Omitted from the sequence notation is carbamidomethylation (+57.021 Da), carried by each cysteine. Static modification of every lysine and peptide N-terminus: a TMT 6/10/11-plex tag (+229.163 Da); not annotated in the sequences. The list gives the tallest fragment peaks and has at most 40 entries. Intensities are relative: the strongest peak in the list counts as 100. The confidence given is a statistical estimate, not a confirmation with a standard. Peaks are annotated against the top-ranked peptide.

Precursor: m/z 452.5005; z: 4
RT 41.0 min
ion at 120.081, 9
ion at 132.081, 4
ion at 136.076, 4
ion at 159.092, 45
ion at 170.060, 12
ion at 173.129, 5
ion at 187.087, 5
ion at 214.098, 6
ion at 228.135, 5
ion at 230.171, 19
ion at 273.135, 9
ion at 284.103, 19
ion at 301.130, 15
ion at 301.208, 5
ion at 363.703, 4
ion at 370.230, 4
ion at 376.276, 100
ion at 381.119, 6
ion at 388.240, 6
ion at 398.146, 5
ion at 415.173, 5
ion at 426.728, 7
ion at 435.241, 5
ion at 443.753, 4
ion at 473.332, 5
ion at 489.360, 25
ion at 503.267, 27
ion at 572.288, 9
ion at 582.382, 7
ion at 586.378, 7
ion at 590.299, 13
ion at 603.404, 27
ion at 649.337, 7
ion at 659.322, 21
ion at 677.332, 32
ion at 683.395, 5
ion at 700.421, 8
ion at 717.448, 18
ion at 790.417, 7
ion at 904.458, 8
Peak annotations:
- 376.276: y1 +K
- 489.360: y2 +L
- 603.404: y3 +N
- 717.448: y4 +N
- 301.208: b1 +A
- 388.240: b2 +S
- 503.267: b3 +D
- 590.299: b4 +S
- 677.332: b5 +S
- 790.417: b6 +I
- 904.458: b7 +N
- 586.378: y3-NH3
- 700.421: y4-NH3
- 443.753: y5-NH3 2+
- 370.230: b2-H2O
- 572.288: b4-H2O
- 659.322: b5-H2O
- 649.337: a5
- 228.135: internal IN
- 273.135: internal NW-CO
- 301.130: internal NW
- 415.173: internal NWN
- 159.092: Imm-W
- 230.171: cleaved tag
Rank 1: ASDSSINWNNLK (99%)
Formula: C73[13C]8H129N19[15N]2O25
Theoretical neutral mass: 1805.9678 Da
Mass error: +2.8 ppm
Cleavages seen: 11 of 11
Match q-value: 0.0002
Observed mass: 1805.973 Da

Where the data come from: Origin (species): Rattus norvegicus. Experimental condition: material: adenohypophysis; multiplexed conditions: negative control and GnRH (gonadorelin) treated. The sample was digested using trypsin. The peptide ions were fragmented by HCD; the mass spectrometer was Q Exactive HF.